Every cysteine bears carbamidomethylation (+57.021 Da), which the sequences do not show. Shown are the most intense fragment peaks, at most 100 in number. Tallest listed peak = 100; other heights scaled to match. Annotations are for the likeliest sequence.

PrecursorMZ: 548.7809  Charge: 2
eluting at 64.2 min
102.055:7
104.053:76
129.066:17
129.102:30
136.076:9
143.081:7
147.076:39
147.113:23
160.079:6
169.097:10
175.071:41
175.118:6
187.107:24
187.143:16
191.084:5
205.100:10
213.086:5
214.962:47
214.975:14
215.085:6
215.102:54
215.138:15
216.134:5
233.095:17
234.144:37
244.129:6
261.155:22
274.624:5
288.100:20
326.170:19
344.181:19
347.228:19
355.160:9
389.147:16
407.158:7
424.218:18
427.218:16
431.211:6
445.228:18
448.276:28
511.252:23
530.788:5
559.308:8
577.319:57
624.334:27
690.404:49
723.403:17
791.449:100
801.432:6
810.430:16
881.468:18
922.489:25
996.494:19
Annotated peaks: 147.113 [y1+]; 234.144 [y2+]; 347.228 [y3+]; 448.276 [y4+]; 577.319 [y5+]; 690.404 [y6+]; 791.449 [y7+]; 922.489 [y8+]; 175.071 [b2+]; 407.158 [b4+]; 129.102 [y1-H2O+]; 216.134 [y2-H2O+]; 559.308 [y5-H2O+]; 288.100 [b3-H2O+]; 389.147 [b4-H2O+]; 147.076 [a2+]; 187.143 [internal TI-CO]; 205.100 [internal MT-CO]; 215.085 [internal MT-H2O]; 215.138 [internal TI]; 233.095 [internal MT]; 326.170 [internal TIE-H2O]; 344.181 [internal TIE]; 431.211 [internal ETIS]; 445.228 [internal TIET]; 102.055 [imm(E)]; 104.053 [imm(M)]
Likeliest peptide: SSMTIETISK [99%]
Formula: C45H81N11O18S; Theoretical neutral mass: 1095.5482 Da; Backbone bonds with an ion: 8 of 9; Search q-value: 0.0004; Neutral mass: 1095.547 Da; Residues whose order the peaks leave open: none

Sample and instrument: Sample conditions: organism: microbial mat metagenome (Epsilon- and Gammaproteobacteria); material: filamentous microbial biofilm; setting: shallow-water marine gas vent, about 3 m depth; extract: total protein, Laemmli buffer and urea, in-gel trypsin digest; method: label-free nanoLC-MS/MS, C18, Q Exactive HF, data-dependent acquisition. The proteins were cleaved with trypsin.